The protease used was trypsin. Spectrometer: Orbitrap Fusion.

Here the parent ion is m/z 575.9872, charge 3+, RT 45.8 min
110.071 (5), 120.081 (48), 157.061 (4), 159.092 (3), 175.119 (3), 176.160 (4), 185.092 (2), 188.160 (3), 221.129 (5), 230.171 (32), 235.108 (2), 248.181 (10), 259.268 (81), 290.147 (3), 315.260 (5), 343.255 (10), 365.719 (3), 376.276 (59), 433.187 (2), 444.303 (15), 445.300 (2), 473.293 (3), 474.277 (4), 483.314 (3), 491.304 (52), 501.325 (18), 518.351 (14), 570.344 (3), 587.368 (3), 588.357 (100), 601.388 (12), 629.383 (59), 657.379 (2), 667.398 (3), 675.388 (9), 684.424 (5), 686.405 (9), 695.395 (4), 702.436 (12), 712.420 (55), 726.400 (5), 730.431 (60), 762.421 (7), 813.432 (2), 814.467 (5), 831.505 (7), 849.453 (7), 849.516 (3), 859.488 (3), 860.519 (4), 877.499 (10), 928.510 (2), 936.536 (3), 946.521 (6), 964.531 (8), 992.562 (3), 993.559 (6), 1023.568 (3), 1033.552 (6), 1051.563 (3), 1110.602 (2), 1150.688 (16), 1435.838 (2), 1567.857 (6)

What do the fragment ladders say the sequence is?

The precursor ion at m/z 575.9872 carries charge 3+, so its neutral mass is 1724.940 Da.

y series, C-terminal residue first, counted from water plus a proton (19.018):
y1 376.276: +357.258 = K(+229.16)
y2 491.304: +115.028 = perhaps D
y3 588.357: +97.053 = P
y4 675.388: +87.031 = S
y5 762.421: +87.033 = S
y6 849.453: +87.032 = S
Step from the final y ion to the whole peptide (MH+): 876.49 = a gap, left open

With a proton (1.007) as the starting point, the b ladder from the N-terminus reads:
b1 343.255: +342.248 = L/I with the terminal +229.16
b2 444.303: +101.048 = T
b3 501.325: +57.022 = G
b4 629.383: +128.058 = Q
b5 730.431: +101.048 = T
b6 877.499: +147.068 = F
b7 964.531: +87.032 = S
b8 1051.563: +87.032 = S

Putting the steps together: [TMT6plex]-LTGQTFSSSP<115.028>K[TMT6plex]. This is not a full sequence. L stands for leucine or isoleucine, which have the same mass.

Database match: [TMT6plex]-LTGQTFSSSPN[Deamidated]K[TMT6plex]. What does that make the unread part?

The gap of 115.028 is N[Deamidated], calculated 115.027.
Its calculated mass is 1724.935 Da, and the precursor gives 1724.940.

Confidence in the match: 99%
Fragment matches:
120.081 → Imm-F
185.092 → internal-SP
230.171 → cleaved tag
235.108 → internal-FS
315.260 → a_1
343.255 → b_1
376.276 → y_1
444.303 → b_2
473.293 → y_2-H2O
474.277 → y_2-NH3
483.314 → b_3-H2O
491.304 → y_2
501.325 → b_3
570.344 → y_3-H2O
588.357 → y_3
601.388 → a_4
629.383 → b_4
657.379 → y_4-H2O
675.388 → y_4
702.436 → a_5
712.420 → b_5-H2O
730.431 → b_5
762.421 → y_5
849.453 → y_6
859.488 → b_6-H2O
877.499 → b_6
936.536 → a_7
946.521 → b_7-H2O
964.531 → b_7
1023.568 → a_8
1033.552 → b_8-H2O
1051.563 → b_8